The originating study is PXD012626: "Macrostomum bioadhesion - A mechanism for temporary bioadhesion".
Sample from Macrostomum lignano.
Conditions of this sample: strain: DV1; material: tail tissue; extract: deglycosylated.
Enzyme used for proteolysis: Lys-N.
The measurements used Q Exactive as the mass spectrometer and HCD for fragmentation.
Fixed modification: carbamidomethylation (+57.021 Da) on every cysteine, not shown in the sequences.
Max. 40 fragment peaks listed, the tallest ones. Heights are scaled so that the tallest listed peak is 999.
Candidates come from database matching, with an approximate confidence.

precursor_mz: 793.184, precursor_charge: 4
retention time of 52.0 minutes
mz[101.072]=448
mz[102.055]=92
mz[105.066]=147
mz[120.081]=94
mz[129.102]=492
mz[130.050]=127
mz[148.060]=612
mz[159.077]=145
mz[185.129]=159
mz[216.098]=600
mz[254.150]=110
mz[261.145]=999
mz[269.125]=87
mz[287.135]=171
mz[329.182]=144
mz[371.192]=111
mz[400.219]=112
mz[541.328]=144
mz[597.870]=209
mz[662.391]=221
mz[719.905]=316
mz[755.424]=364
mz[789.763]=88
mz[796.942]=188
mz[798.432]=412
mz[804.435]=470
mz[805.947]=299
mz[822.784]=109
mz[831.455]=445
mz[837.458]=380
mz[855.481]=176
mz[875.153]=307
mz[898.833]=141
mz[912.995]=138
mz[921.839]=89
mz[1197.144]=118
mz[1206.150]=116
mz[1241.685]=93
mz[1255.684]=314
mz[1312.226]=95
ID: KVKQRLQAELEDATVDLERSTVLASQLE (prob. 99%)
PTMs: none | Elemental formula: C135H233N39O48 | Monoisotopic mass: 3168.6990 Da | Share of listed intensity explained: 79% | Cleavages seen: 14 of 27 | Order not shown by the fragments: K1-E9, L17-T21, S25-Q26
Fragment annotation: {"y1": 148.06, "y2": 261.15, "b9^2+": 541.33, "b10^2+": 597.87, "b11^2+": 662.39, "b12^2+": 719.91, "b13^2+": 755.42, "b14^2+": 805.95, "b15^2+": 855.48, "b16^2+": 913.00, "b21^2+": 1206.15, "b21^3+": 804.44, "b22^2+": 1255.68, "b22^3+": 837.46, "b23^2+": 1312.23, "b23^3+": 875.15, "b24^3+": 898.83, "y1-18": 130.05, "y3-18": 371.19, "b14-18^2+": 796.94, "b21-18^2+": 1197.14, "internal-AS": 159.08, "internal-LA": 185.13, "internal-SQ": 216.10, "internal-ASQ-18": 269.13, "internal-ASQ": 287.14, "internal-SQL": 329.18, "internal-LASQ": 400.22, "Q immonium": 101.07, "E immonium": 102.06}